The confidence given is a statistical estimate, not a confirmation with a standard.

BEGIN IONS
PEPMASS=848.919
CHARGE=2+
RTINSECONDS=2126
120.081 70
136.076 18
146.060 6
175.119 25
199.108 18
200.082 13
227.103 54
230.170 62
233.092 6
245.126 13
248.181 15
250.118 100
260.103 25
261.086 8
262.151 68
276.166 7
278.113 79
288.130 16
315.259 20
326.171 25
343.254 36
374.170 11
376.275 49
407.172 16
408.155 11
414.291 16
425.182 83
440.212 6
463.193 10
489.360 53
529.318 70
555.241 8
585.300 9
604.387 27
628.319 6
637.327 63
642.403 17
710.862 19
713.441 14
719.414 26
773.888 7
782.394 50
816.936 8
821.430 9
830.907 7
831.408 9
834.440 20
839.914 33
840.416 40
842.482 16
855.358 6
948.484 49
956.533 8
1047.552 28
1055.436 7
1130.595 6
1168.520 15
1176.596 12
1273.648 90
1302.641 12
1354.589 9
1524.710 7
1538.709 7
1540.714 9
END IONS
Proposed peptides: {"[+229.1629]-LADIAENSSSW[+31.9898]SR": 0.90}
Elemental formula: C68[13C]4H114N19[15N]O27
Theoretical neutral mass: 1695.8267 Da
Cleavages seen: 10 of 12
Observed mass: 1695.823 Da
Order not shown by the fragments: S10-W11
Interpreted peaks: y1 (175.119), cleaved tag (230.170), y2-NH3 (245.126), y2 (262.151), a1 (315.259), b1 (343.254), b2 (414.291), y3-NH3 (463.193), b3 (529.318), b4 (642.403), b5 (713.441), prec-H2O++ (839.914), prec-H2O++ 13C (840.416), b6 (842.482), y7 (855.358), b7 (956.533), y9 (1055.436), b9 (1130.595), y10 (1168.520), y12 (1354.589)

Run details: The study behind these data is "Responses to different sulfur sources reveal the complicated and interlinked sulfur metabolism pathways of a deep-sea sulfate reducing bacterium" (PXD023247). The sample analysed here came from Oceanidesulfovibrio marinus. Recorded for this sample: run type: fraction series; strain: CS1; material: cells. Digested with trypsin. Instrument used: Q Exactive Plus. Fragmentation used: HCD.